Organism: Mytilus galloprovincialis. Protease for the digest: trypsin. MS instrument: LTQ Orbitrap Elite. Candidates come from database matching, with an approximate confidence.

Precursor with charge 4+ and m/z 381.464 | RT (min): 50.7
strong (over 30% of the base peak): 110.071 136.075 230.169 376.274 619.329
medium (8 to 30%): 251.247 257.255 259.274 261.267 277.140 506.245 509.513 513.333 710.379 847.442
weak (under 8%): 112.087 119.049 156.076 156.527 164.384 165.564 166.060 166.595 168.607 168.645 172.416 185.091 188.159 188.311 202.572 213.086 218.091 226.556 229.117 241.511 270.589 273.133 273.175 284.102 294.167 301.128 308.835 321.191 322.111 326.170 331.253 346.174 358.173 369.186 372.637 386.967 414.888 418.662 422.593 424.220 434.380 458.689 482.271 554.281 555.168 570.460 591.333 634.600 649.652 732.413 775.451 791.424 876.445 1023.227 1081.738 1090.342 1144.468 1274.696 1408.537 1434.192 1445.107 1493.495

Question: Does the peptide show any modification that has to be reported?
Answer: Yes (a TMT 6/10/11-plex tag on K10).

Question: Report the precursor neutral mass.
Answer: 1521.827 Da, calculated as (m/z − 1.00728) × 4.

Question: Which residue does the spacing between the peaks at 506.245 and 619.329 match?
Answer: Gap 113.084: leucine or isoleucine (L/I), residue mass 113.084.

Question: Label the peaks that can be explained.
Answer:
110.07  imm(H)
112.09  imm(R-NH3)
136.08  imm(Y)
185.09  internal PD-CO
213.09  internal PD
229.12  internal DL
230.17  cleaved tag
273.13  internal YH-CO
277.14  b(2)-NH3
294.17  b(2)
301.13  internal YH
326.17  internal PDL
369.19  internal RPD
376.27  y(1)
424.22  b(7)++
482.27  internal RPDL
506.25  b(4)
513.33  y(2)
554.28  internal PDLID
591.33  a(5)
619.33  b(5)
732.41  b(6)
791.42  y(4)
847.44  b(7)

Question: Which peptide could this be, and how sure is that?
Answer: HRPDLIDYHK(tmt) (high)

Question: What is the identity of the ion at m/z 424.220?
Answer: m/z 424.220, ion b(7)++, the first 7 residues (HRPDLID), charge 2+.

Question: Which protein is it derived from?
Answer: Calponin-homology (CH) domain-containing protein (MGAL_10B042695, A0A8B6EA34), residues 183 to 192.